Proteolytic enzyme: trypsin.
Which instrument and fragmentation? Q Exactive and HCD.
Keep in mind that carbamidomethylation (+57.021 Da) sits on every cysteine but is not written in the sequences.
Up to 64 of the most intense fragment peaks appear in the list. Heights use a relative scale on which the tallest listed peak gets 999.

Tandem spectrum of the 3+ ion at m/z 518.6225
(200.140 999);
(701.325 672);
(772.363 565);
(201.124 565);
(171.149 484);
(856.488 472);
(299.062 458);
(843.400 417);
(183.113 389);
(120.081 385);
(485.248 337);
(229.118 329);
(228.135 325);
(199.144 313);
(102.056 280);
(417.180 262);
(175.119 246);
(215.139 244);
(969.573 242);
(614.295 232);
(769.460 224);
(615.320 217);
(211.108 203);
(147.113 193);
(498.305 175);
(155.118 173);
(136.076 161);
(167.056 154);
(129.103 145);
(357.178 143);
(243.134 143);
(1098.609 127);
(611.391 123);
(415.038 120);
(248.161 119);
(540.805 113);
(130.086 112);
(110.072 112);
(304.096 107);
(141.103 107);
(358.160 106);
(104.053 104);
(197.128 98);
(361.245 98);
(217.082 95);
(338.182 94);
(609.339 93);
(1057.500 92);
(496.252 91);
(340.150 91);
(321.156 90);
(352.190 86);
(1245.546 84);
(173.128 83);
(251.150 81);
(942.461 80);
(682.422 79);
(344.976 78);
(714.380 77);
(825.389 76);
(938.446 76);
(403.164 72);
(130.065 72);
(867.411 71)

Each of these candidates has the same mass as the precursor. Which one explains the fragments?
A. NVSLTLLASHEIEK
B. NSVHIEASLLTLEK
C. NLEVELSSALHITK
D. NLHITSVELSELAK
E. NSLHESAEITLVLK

(C)

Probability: 0.99
Annotation:
102.056  immonium E
110.072  immonium H
129.103  y1-H2O
130.086  y1-NH3
147.113  y1
200.140  a2
211.108  b2-NH3
228.135  b2
248.161  y2
340.150  b3-NH3
357.178  b3
358.160  EVE internal
361.245  y3
498.305  y4
540.805  y10-H2O 2+
611.391  y5
682.422  y6
769.460  y7
856.488  y8
969.573  y9
1098.609  y10
Another precursor seems to contribute: VVIGMDVAASEFYR/3 at m/z 519.60, with y1 175.119, b2 199.144, y2 338.182, y3 485.248, y4 614.295, b6 615.320, y5 701.325, y6 772.363, y7 843.400, y9 1057.500